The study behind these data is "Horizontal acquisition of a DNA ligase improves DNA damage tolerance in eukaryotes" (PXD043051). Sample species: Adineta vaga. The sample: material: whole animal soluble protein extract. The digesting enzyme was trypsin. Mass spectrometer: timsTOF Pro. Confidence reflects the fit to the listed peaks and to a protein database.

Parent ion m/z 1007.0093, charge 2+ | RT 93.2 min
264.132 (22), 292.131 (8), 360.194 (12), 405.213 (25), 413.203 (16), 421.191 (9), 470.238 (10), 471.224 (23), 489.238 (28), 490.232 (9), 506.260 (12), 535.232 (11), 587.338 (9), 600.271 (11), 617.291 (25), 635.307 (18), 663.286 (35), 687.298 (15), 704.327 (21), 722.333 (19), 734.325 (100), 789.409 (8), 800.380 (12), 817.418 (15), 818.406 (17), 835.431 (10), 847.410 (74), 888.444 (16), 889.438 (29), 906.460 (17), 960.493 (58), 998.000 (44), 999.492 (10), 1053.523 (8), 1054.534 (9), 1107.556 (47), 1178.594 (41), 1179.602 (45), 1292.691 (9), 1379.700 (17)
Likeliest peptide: QYITESLAFLLAQNMDR
Confidence: secure, 99%
Calculated monoisotopic mass: 2012.0037 Da
Intensity explained: 83%
Bond coverage: 13 of 16
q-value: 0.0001
Protein: Very long-chain specific acyl-CoA dehydrogenase, mitochondrial (EDS130_LOCUS10205, A0A814AAQ1)
Location: 403-419
Fragment annotation: 734.325 y6, 847.410 y7, 960.493 y8, 1107.556 y9, 1179.602 y10 M+1, 998.000 precursor-18^2, 1178.594 y10, 663.286 y5, 889.438 b8-17, 489.238 b4-17, 405.213 b3, 617.291 b5-18, 264.132 a2, 704.327 b6-18, 722.333 b6, 635.307 b5, 906.460 b8, 818.406 b7-17, 888.444 b8-18, 817.418 b7-18, 506.260 b4, 535.232 y4, 835.431 b7, 421.191 y3, 1054.534 b9 M+1, 292.131 b2, 1053.523 b9